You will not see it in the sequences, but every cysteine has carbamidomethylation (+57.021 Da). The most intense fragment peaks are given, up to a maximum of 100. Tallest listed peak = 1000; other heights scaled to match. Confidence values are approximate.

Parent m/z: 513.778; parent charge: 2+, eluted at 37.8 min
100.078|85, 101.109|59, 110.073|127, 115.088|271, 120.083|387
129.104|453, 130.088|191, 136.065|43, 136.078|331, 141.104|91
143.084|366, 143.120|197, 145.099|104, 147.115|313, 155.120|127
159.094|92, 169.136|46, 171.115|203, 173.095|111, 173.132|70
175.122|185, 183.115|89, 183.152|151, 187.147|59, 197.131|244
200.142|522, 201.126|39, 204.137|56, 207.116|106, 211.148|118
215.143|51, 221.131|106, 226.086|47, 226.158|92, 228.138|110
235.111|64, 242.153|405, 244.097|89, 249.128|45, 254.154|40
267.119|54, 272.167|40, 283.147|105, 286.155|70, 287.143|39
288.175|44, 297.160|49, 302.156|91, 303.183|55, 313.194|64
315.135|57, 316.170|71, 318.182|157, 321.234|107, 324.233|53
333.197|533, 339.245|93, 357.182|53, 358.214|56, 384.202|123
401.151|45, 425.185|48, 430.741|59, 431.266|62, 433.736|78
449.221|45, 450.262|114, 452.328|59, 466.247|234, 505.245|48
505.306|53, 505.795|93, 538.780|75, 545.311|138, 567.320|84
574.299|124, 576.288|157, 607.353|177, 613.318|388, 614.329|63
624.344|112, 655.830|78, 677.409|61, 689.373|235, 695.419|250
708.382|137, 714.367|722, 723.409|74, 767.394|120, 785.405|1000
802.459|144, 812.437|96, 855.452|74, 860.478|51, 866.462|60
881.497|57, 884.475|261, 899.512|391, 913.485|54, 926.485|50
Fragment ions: 175.12 = y1, 303.18 = y2, 466.25 = y3, 613.32 = y4, 714.37 = y5, 785.41 = y6, 884.48 = y7, 143.08 = b2, 242.15 = b3, 313.19 = b4, 286.16 = y2-NH3, 449.22 = y3-NH3, 767.39 = y6-H2O, 384.20 = y6-H2O 2+, 866.46 = y7-H2O, 433.74 = y7-H2O 2+, 115.09 = a2, 254.15 = int(VAT-H2O), 272.17 = int(VAT), 120.08 = immonium F, 136.08 = immonium Y
Putative IDs:
- AAVATFYQR [0.99]
PTMs: none
Calculated mass: 1025.5294 Da
Intensity explained: 36%
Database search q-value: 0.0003
Neutral mass: 1025.541 Da
Order taken from the database: none

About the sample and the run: Sample details: material: bacterial cells; medium: meat simulation medium; time: exponential growth phase. The protease used was trypsin. The measurements used Q Exactive HF-X as the mass spectrometer and HCD for fragmentation.